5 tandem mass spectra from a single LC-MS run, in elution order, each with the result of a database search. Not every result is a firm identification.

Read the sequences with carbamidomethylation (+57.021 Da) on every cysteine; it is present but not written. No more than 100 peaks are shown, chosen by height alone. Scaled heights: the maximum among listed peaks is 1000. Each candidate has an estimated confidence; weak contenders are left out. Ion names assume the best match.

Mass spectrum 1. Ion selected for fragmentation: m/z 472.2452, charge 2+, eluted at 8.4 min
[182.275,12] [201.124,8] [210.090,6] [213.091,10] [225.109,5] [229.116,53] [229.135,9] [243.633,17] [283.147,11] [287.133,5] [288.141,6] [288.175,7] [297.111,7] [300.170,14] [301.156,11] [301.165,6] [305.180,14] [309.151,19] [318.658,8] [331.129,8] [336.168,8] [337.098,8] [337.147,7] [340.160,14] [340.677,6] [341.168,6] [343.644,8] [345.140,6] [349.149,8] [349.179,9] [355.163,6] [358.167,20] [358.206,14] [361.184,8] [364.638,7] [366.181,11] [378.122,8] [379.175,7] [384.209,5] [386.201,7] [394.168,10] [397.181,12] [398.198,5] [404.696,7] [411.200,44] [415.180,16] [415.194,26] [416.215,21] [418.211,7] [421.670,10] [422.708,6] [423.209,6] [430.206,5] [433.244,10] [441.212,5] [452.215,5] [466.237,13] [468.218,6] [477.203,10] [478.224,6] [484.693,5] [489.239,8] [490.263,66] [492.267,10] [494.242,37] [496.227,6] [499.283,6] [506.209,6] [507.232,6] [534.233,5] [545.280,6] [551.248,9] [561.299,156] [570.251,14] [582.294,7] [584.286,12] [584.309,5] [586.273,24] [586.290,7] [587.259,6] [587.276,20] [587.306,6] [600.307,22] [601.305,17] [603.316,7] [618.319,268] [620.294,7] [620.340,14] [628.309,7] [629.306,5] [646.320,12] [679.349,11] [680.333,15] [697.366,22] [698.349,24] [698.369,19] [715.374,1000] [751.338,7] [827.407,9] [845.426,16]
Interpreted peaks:
- 305.180: y3 +TGK
- 433.244: y4 +Q
- 490.263: y5 +G
- 561.299: y6 +A
- 618.319: y7 +G
- 715.374: y8 +P
- 422.708: y9 2+ +E
- 229.116: b2 +VE
- 416.215: y4-NH3
- 600.307: y7-H2O
- 697.366: y8-H2O
- 698.349: y8-NH3
- 349.179: y8-H2O 2+
- 201.124: a2
- 287.133: GQT internal
- 355.163: EPGA internal
- 411.200: PGAGQ internal
- 423.209: y9 2+ M+1
- 601.305: y7-H2O M+1
- 698.369: y8-H2O M+1
Call: VEPGAGQTGK
Estimated probability: 0.99
Also possible: nothing close
Error: -1.3 ppm
Explained intensity: 70%
Bond coverage: 7 of 9

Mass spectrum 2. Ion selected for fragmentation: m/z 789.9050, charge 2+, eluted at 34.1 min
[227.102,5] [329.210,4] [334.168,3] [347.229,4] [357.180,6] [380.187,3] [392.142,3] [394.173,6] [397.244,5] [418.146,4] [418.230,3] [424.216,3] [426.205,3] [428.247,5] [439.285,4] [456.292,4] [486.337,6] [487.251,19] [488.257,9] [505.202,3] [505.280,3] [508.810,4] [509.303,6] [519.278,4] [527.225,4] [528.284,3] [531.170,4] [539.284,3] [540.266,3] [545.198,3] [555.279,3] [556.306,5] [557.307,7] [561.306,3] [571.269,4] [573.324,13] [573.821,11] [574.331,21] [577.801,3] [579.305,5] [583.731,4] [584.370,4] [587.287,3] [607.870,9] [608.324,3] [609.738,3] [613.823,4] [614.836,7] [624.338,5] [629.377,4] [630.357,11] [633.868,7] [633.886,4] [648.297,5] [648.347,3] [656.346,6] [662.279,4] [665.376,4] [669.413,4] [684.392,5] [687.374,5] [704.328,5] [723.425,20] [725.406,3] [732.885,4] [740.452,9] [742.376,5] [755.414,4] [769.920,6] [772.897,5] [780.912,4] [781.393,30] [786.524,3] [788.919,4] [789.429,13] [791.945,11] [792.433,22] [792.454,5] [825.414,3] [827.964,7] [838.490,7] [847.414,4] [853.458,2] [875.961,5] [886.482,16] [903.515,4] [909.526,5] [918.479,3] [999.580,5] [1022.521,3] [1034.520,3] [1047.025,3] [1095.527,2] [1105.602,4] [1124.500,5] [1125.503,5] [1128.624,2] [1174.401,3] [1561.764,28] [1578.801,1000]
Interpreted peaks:
- 456.292: y4
- 740.452: y7 +GAR
- 903.515: y8 +Y
- 508.810: y9 2+ +L
- 573.324: y10 2+ +E
- 732.885: y13 2+ +GFD
- 723.425: y7-NH3
- 886.482: y8-NH3
- 999.580: y9-NH3
- 1128.624: y10-NH3
- 545.198: b5-H2O
- 780.912: precursor-H2O 2+
- 781.393: precursor-NH3 2+
- 1578.801: precursor
- 573.821: y10 2+ M+1
Call: NGFDELYGARPLAR
Estimated probability: 0.60
Also possible: another sequence or form (confidence 0.40)

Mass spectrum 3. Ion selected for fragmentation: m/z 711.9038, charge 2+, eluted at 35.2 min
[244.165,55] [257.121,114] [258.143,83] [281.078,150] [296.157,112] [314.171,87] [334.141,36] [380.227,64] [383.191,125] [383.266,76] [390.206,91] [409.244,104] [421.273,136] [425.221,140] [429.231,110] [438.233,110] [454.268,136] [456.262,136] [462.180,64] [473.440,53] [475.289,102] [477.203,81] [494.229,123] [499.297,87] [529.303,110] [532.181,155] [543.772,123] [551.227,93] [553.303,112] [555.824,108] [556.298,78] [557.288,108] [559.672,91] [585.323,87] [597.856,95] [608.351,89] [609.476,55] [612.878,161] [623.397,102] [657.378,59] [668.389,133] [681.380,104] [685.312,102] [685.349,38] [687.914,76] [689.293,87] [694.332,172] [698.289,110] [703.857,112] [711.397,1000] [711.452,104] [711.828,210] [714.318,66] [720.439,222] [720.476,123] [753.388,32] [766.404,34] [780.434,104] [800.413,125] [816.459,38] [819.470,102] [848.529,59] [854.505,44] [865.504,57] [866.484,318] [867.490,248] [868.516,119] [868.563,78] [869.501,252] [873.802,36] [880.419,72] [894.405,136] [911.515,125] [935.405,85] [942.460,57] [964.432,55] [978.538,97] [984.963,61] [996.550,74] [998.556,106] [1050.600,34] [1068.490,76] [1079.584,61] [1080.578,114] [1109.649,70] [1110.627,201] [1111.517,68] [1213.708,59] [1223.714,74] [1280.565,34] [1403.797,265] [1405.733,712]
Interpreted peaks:
- 244.165: y2 +PK
- 623.397: y6
- 720.439: y7 +P
- 996.550: y9 +EF
- 1109.649: y10 +I
- 314.171: b3 +EAL
- 556.298: b5 +IE
- 800.413: b7 +FP
- 978.538: y9-H2O
- 296.157: b3-H2O
- 409.244: b4-H2O
- 685.349: b6-H2O
Call: EALIEFPPGPKPK
Estimated probability: 0.90
Also possible: nothing close
Error: +0.8 ppm
Explained intensity: 11%
Bond coverage: 6 of 12

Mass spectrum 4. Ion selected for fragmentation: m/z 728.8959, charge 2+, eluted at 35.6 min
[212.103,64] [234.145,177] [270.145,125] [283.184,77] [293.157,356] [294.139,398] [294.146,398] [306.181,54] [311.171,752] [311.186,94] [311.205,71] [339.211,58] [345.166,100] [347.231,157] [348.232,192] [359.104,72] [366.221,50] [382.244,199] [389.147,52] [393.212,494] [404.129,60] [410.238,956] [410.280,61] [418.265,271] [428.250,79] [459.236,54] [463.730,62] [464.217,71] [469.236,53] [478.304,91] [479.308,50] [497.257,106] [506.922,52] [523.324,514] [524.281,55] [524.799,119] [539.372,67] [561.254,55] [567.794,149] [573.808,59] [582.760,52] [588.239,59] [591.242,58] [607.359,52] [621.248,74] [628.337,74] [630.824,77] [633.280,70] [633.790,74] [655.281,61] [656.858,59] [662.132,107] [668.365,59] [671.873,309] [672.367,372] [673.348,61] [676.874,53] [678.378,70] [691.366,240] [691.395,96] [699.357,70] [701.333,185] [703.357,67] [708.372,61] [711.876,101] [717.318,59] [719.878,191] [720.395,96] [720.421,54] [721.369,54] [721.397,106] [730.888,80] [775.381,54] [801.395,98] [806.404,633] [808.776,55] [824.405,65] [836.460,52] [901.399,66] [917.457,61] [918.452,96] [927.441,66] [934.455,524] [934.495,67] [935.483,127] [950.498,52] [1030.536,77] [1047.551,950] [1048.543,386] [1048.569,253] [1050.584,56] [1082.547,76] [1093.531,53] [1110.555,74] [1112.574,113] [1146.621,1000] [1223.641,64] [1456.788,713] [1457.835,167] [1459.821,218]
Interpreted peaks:
- 234.145: y2 +SK
- 347.231: y3 +I
- 418.265: y4 +A
- 806.404: y7 +DCI
- 934.455: y8 +Q
- 1047.551: y9 +L
- 524.281: y9 2+
- 1146.621: y10 +V
- 573.808: y10 2+
- 671.873: y12 2+ +PV
- 212.103: b2 +NP
- 311.171: b3 +V
- 410.238: b4 +V
- 523.324: b5 +L
- 1110.555: b10
- 1223.641: b11 +I
- 1030.536: y9-NH3
- 293.157: b3-H2O
- 294.146: b3-NH3
- 393.212: b4-NH3
- 1093.531: b10-NH3
- 382.244: a4
- 719.878: precursor-H2O 2+
- 720.395: precursor-NH3 2+
- 1456.788: precursor
- 389.147: DCI internal
Call: NPVVLQDCIAISK
Estimated probability: 0.99
Also possible: nothing close
Error: +1.2 ppm
Explained intensity: 56%
Bond coverage: 9 of 12

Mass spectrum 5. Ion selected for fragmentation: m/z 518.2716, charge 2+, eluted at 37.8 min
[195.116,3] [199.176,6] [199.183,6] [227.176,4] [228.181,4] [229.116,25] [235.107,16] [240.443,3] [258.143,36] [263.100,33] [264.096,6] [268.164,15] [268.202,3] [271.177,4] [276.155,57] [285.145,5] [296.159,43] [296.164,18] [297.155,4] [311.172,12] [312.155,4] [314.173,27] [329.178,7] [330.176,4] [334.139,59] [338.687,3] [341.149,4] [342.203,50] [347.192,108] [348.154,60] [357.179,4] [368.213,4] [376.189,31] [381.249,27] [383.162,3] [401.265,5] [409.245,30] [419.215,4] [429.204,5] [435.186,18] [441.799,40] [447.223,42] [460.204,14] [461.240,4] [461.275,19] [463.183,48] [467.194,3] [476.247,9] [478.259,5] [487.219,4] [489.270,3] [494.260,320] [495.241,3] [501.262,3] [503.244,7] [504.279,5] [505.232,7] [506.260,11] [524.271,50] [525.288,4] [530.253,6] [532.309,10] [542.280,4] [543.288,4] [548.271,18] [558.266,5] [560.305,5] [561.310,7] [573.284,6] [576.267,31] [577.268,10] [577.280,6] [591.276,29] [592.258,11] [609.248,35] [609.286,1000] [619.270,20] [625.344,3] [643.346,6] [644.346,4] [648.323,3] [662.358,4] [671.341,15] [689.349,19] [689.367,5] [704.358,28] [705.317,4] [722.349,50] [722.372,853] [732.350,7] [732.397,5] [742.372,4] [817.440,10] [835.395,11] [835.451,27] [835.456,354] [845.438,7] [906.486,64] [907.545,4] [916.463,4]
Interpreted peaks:
- 276.155: y2 +EK
- 347.192: y3 +A
- 494.260: y4 +F
- 609.286: y5 +D
- 722.372: y6 +L
- 835.456: y7 +L
- 906.486: y8 +A
- 314.173: b3 +EAL
- 542.280: b5 +LD
- 689.349: b6 +F
- 258.143: y2-H2O
- 329.178: y3-H2O
- 476.247: y4-H2O
- 591.276: y5-H2O
- 592.258: y5-NH3
- 704.358: y6-H2O
- 817.440: y7-H2O
- 296.159: b3-H2O
- 409.245: b4-H2O
- 524.271: b5-H2O
- 671.341: b6-H2O
- 742.372: b7-H2O
- 227.176: LL internal
- 229.116: LD internal
- 235.107: DF-CO internal
- 263.100: DF internal
- 334.139: DFA internal
- 342.203: LLD internal
- 348.154: FAE internal
- 376.189: LDF internal
- 447.223: LDFA internal
- 463.183: DFAE internal
- 489.270: LLDF internal
Call: EALLDFAEK
Estimated probability: 0.99
Also possible: nothing close
Error: +0.2 ppm
Explained intensity: 85%
Bond coverage: 7 of 8

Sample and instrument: Species sampled: Caulobacter vibrioides NA1000. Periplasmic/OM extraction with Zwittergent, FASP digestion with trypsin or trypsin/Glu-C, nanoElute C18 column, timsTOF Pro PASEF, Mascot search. Experimental condition: strain: NA1000; medium: PYE. The peptides come from proteins digested with trypsin. Mass spectrometer used: timsTOF Pro.